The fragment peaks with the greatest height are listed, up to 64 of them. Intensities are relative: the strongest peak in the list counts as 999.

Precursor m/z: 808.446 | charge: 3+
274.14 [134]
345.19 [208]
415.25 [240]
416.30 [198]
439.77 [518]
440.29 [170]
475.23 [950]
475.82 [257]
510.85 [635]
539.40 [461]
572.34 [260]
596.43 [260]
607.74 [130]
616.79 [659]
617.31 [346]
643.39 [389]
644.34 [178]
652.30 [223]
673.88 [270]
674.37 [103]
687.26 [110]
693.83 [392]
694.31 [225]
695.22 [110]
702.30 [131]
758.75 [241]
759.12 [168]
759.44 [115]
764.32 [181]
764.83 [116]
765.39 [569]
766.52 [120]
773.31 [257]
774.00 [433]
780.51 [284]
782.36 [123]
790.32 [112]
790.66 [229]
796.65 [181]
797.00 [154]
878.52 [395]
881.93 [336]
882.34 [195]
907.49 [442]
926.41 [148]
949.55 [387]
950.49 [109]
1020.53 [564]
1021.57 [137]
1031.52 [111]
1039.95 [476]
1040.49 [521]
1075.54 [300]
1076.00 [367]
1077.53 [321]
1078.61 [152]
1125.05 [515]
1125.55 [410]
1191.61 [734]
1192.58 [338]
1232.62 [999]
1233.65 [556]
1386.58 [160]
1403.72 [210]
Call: [+304.2071]-FAEILAAGNPDLTYANLAVR
Estimated confidence: 99%
Close rivals: none
Mods: a TMTpro tag on the N-terminus
Chemical formula: C104[13C]7H176N26[15N]2O32
Theoretical neutral mass: 2422.3181 Da
Intensity explained: 61%
Neutral mass: 2422.316 Da
Order not fixed by the main ion series: F1-E3, A7-G8, P10-L12, T13-Y14, N16-L17
Interpreted peaks:
274.14 [134] "y2"
345.19 [208] "y3"
415.25 [240] "?"
416.30 [198] "?"
439.77 [518] "?"
440.29 [170] "y4-H2O"
475.23 [950] "?"
475.82 [257] "?"
510.85 [635] "y9^2 or b7^2"
539.40 [461] "?"
572.34 [260] "y5"
596.43 [260] "b9^2"
607.74 [130] "?"
616.79 [659] "y11^2"
617.31 [346] "?"
643.39 [389] "y6"
644.34 [178] "y6 13C"
652.30 [223] "b3"
673.88 [270] "y12^2"
674.37 [103] "?"
687.26 [110] "?"
693.83 [392] "?"
694.31 [225] "?"
695.22 [110] "?"
702.30 [131] "y13^2 or b11^2"
758.75 [241] "b12^2"
759.12 [168] "?"
759.44 [115] "?"
764.32 [181] "y15-H2O^2"
764.83 [116] "?"
765.39 [569] "b4"
766.52 [120] "b4 13C"
773.31 [257] "y15^2"
774.00 [433] "?"
780.51 [284] "?"
782.36 [123] "?"
790.32 [112] "?"
790.66 [229] "?"
796.65 [181] "?"
797.00 [154] "?"
878.52 [395] "b5"
881.93 [336] "b14-H2O^2"
882.34 [195] "?"
907.49 [442] "y8"
926.41 [148] "b15^2"
949.55 [387] "b6"
950.49 [109] "b6 13C"
1020.53 [564] "y9 or b7"
1021.57 [137] "?"
1031.52 [111] "?"
1039.95 [476] "?"
1040.49 [521] "b17^2"
1075.54 [300] "?"
1076.00 [367] "b18^2"
1077.53 [321] "b8"
1078.61 [152] "b8 13C"
1125.05 [515] "b19^2"
1125.55 [410] "?"
1191.61 [734] "b9"
1192.58 [338] "b9 13C"
1232.62 [999] "y11"
1233.65 [556] "y11 13C"
1386.58 [160] "?"
1403.72 [210] "y13 or b11"

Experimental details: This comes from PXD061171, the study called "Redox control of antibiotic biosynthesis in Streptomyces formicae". The origin of the sample is Streptomyces formicae. Recorded for this sample: material: whole-cell biomass; medium: SFM agar; time: 5 days growth. Peptides were generated by digestion with trypsin. The fragmentation method was CID, and the measurements were made on Orbitrap Eclipse. Low-resolution MS/MS; allow 0.5 m/z on fragment masses.